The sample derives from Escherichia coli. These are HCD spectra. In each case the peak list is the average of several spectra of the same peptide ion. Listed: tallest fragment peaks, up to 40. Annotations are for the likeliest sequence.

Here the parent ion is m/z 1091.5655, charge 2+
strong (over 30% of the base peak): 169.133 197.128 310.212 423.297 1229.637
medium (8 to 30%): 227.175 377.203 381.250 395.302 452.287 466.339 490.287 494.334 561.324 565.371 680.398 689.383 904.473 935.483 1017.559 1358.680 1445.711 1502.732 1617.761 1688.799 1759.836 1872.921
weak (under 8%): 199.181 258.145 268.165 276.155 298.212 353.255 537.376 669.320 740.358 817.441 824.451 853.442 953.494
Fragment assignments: y2 +EK at 276.155, y3 +T at 377.203, y4 +L at 490.287, y5 +A at 561.324, y6 +Q at 689.383, y7 +Q at 817.441, y8 +S at 904.473, y9 +L at 1017.559, y11 +PD at 1229.637, y12 +E at 1358.680, y13 +S at 1445.711, y14 +G at 1502.732, y15 +D at 1617.761, y16 +A at 1688.799, y17 +A at 1759.836, y18 +L at 1872.921, b2 +PV at 197.128, b3 +I at 310.212, b4 +L at 423.297, b5 +A at 494.334, b6 +A at 565.371, b7 +D at 680.398, b9 +GS at 824.451, b10 +E at 953.494, y2-18 at 258.145, b10-18 at 935.483, a2 at 169.133, a4 at 395.302, a5 at 466.339, a6 at 537.376, int. IL-28 at 199.181, int. IL at 227.175, int. ILA at 298.212, int. PDLSQQ at 669.320
Likeliest peptide: PVILAADGSEPDLSQQALTEK, confident, 99%
Share of listed intensity explained: 93%
Protein match: Leucine--tRNA ligase (leuS, P07813)
Location: 358-378
Species: Escherichia coli
Residues whose order the peaks leave open: P1-V2, P11-D12, E20-K21